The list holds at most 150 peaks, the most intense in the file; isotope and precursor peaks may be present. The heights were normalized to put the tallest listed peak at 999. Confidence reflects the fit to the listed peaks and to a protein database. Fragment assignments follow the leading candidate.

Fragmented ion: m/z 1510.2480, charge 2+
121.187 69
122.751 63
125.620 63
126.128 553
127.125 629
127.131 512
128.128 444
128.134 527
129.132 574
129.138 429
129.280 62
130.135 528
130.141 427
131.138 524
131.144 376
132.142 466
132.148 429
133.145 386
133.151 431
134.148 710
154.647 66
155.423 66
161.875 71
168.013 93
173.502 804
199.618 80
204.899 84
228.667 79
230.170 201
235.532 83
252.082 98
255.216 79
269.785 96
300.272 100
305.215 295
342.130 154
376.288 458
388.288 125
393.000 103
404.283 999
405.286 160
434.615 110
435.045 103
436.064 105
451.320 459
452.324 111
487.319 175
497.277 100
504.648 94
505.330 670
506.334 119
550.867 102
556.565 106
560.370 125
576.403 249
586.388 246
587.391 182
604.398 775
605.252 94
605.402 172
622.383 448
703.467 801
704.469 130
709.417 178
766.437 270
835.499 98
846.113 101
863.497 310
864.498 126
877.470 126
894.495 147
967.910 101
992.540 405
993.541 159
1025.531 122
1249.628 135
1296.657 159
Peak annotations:
ion	m/z
reporter ion	126.128
reporter ion	127.125
reporter ion	127.131
reporter ion	128.128
reporter ion	128.134
reporter ion	129.132
reporter ion	129.138
reporter ion	130.135
reporter ion	130.141
reporter ion	131.138
reporter ion	131.144
reporter ion	132.142
reporter ion	132.148
reporter ion	133.145
reporter ion	133.151
reporter ion	134.148
whole tag	305.215
int PED	342.130
a1	376.288
b1	404.283
b1 M+1	405.286
y1	451.320
y1 M+1	452.324
b2-H2O	487.319
b2	505.330
b2 M+1	506.334
a3	576.403
b3-H2O	586.388
b3-H2O M+1	587.391
b3	604.398
b3 M+1	605.402
y3	622.383
b4	703.467
b4 M+1	704.469
y4	709.417
y5	766.437
a5	835.499
b5	863.497
b5 M+1	864.498
y6-NH3	877.470
y6	894.495
b6	992.540
b6 M+1	993.541
y7	1025.531
y10	1296.657
Candidates, best first:
#1 (tmtpro)-VTVVC(cam)EPEDYGAVAAEMQGSGNK(tmtpro): 0.99
Modifications: a TMTpro tag on the N-terminus, carbamidomethylation on C5 and a TMTpro tag on K23
Formula: C116[13C]14H209N29[15N]4O44S2
Calculated mass: 3018.4924 Da
Backbone bonds with an ion: 13 of 22

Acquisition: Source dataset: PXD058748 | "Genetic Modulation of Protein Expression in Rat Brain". Organism of origin: Rattus norvegicus. Sample conditions: material: whole brain. Digestion was done with trypsin. MS/MS on Orbitrap Fusion, fragmentation by HCD.